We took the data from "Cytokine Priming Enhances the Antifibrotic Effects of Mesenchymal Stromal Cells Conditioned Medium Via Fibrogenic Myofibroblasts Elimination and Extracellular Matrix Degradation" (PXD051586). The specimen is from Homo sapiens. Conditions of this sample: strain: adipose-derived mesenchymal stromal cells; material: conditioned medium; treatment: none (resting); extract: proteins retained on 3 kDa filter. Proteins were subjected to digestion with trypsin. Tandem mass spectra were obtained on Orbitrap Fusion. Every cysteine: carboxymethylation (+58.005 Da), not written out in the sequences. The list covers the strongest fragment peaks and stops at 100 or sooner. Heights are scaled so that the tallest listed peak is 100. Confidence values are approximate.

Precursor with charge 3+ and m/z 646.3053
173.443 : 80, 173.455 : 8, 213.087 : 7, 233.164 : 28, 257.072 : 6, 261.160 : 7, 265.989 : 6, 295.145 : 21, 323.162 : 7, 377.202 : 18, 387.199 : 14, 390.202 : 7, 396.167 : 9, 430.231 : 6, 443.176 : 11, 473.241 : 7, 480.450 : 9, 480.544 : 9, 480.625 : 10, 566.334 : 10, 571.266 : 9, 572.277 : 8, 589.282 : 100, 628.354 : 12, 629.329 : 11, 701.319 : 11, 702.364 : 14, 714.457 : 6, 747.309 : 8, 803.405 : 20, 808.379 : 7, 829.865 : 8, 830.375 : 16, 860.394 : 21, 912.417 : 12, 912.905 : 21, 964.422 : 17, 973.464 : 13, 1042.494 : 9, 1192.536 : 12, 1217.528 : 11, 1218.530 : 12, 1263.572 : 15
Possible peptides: {"LFT[Formyl]FHADICTLPDTEK": "85%"}
Mods: formylation on T3
Precursor error: +0.8 ppm
Backbone bonds with an ion: 11 of 15
Precursor neutral mass: 1935.894 Da
Peak identities: internal PD 213.087; a2 233.164; b2 261.160; y5^2 295.145; y3 377.202; b3 390.202; internal PDTE 443.176; y5-H2O 571.266; y5 589.282; y6 702.364; y7 803.405; y14-H2O^2 829.865; b7 860.394; y15^2 912.417; y8 964.422; b8 973.464; y10 1192.536; b10-H2O 1217.528; b10-H2O 13C 1218.530; y11 1263.572